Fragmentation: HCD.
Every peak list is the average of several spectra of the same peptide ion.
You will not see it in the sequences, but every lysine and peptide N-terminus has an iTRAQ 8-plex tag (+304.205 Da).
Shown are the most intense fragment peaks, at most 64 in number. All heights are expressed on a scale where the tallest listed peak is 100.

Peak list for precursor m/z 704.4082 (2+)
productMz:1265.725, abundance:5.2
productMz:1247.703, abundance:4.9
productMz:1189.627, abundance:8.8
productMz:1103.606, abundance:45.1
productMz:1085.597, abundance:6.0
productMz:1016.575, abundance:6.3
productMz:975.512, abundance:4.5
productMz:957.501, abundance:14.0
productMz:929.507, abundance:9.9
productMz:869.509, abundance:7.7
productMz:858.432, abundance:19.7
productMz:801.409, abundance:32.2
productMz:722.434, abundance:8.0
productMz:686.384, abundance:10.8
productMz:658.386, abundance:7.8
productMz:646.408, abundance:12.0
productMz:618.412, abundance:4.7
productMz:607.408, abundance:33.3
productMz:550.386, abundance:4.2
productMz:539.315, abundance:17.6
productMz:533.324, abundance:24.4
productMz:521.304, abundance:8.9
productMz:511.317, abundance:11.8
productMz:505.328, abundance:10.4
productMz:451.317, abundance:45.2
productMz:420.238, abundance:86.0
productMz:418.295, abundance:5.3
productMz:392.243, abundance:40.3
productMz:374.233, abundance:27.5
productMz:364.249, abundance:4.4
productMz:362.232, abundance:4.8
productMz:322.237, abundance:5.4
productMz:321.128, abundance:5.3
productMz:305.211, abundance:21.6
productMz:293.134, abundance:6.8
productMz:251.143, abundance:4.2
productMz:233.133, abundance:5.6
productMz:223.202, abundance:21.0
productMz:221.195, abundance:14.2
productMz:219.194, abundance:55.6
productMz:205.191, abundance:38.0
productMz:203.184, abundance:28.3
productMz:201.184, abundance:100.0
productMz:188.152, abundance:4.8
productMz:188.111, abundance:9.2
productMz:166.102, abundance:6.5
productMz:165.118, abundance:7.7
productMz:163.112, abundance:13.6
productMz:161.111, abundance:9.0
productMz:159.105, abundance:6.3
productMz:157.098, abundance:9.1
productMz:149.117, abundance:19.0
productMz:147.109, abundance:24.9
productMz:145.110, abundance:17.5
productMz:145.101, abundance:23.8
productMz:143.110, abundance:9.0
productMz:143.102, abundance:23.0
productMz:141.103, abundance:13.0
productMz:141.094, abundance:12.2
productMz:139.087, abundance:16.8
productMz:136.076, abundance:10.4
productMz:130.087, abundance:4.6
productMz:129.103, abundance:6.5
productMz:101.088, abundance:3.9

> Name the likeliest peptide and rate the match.
SFFDGVK (99%)

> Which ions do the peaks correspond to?
305.211 whole tag, 364.249 a1, 392.243 b1, 451.317 y1, 511.317 a2, 521.304 b2-H2O, 539.315 b2, 550.386 y2, 607.408 y3, 658.386 a3, 686.384 b3, 722.434 y4, 801.409 b4, 858.432 b5, 869.509 y5, 929.507 a6, 957.501 b6, 1016.575 y6

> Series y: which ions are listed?
y1, y2, y3, y4, y5 and y6.

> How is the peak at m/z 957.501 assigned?
m/z 957.501 is assigned as b6, that is, the first 6 residues (SFFDGV), charge 1+.

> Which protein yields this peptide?
Chaperone protein DnaJ (dnaJ, P08622), residues 362 to 368.

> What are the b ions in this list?
b1, b2, b3, b4, b5 and b6.